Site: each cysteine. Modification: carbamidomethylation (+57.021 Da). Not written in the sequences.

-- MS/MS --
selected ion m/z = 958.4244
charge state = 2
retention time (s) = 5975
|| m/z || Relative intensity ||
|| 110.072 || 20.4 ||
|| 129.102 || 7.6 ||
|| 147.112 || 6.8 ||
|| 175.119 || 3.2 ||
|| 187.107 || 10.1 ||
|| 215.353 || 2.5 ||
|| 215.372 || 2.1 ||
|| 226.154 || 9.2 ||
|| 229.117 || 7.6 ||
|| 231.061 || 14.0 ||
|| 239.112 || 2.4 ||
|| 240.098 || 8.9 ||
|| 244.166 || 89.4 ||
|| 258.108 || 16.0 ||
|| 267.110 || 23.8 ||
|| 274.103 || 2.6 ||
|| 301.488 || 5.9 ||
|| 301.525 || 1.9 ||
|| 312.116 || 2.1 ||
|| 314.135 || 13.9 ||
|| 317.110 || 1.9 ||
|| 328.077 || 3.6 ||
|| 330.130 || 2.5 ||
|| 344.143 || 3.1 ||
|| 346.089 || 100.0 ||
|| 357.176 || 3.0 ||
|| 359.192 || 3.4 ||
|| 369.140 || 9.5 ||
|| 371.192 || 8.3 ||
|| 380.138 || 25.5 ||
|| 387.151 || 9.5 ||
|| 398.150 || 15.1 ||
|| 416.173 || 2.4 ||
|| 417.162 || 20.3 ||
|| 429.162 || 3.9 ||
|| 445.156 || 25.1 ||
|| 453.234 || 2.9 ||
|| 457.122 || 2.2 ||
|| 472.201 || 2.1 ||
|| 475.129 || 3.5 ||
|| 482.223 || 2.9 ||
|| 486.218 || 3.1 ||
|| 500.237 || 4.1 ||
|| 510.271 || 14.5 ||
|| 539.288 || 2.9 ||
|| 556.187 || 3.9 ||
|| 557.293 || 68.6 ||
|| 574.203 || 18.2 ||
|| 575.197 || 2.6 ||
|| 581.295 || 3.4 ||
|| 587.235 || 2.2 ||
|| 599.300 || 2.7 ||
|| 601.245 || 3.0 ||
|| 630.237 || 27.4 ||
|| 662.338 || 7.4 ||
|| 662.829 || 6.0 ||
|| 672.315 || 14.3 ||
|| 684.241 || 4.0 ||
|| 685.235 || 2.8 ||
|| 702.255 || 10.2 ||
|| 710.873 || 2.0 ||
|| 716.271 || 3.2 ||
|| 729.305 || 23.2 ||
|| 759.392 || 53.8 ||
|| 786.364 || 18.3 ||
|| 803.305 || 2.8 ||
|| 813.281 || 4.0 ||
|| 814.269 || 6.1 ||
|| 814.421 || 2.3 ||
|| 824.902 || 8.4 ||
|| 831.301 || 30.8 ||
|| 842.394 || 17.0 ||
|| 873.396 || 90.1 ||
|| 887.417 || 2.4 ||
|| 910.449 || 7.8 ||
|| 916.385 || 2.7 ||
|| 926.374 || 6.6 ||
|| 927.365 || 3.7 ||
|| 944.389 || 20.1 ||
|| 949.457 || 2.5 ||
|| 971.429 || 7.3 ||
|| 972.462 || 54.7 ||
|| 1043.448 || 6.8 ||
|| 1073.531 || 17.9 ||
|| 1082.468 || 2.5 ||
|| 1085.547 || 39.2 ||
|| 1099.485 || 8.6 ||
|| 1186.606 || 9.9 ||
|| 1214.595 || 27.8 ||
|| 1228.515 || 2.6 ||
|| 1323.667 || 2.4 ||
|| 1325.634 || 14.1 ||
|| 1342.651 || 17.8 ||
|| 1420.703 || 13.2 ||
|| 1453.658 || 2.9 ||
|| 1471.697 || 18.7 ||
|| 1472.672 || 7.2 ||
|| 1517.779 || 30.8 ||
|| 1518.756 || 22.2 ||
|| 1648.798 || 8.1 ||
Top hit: DDDVEQELVSNDPTDPK (confidence 0.99)
Mods: none; Monoisotopic mass: 1914.8331 Da; Mass error: +0.6 ppm; Bond coverage: 14 of 16; Protein: SRSF protein kinase 2 (SRPK2, A0A8V0Y823); Protein's organism: Gallus gallus; Measured neutral mass: 1914.834 Da
Fragment ions: 147.112 y1+ | 244.166 y2+ | 359.192 y3+ | 557.293 y5+ | 672.315 y6+ | 786.364 y7+ | 873.396 y8+ | 972.462 y9+ | 1085.547 y10+ | 1214.595 y11+ | 1342.651 y12+ | 1471.697 y13+ | 231.061 b2+ | 346.089 b3+ | 445.156 b4+ | 574.203 b5+ | 702.255 b6+ | 831.301 b7+ | 944.389 b8+ | 1043.448 b9+ | 129.102 y1-H2O+ | 226.154 y2-H2O+ | 539.288 y5-H2O+ | 1325.634 y12-NH3+ | 662.829 y12-H2O++ | 328.077 b3-H2O+ | 556.187 b5-H2O+ | 684.241 b6-H2O+ | 685.235 b6-NH3+ | 813.281 b7-H2O+ | 814.269 b7-NH3+ | 926.374 b8-H2O+ | 927.365 b8-NH3+ | 417.162 a4+ | 803.305 a7+ | 916.385 a8+ | 187.107 int(VS) | 229.117 int(VE) | 240.098 int(EQ-H2O) | 258.108 int(EQ) | 314.135 int(DPT) | 317.110 int(SND) | 330.130 int(DDV) | 344.143 int(DVE) | 357.176 int(VEQ) | 369.140 int(EQE-H2O) | 371.192 int(QEL) | 387.151 int(EQE) | 429.162 int(DPTD) | 472.201 int(DVEQ) | 486.218 int(VEQE) | 500.237 int(EQEL)
Another precursor seems to contribute: HEMPPHIYAITDTAYR (2+), giving 175.119 y1+ | 267.110 b2+ | 398.150 b3+ | 510.271 y4+ | 842.394 b7+ | 1073.531 y9+ | 1186.606 y10+ | 1323.667 y11+ | 1517.779 y13+

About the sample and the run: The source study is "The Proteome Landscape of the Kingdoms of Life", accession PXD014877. Sample conditions: organism: Gallus gallus; fraction: high-pH fraction 7. Proteins were digested with trypsin. Instrument: Q Exactive, HCD.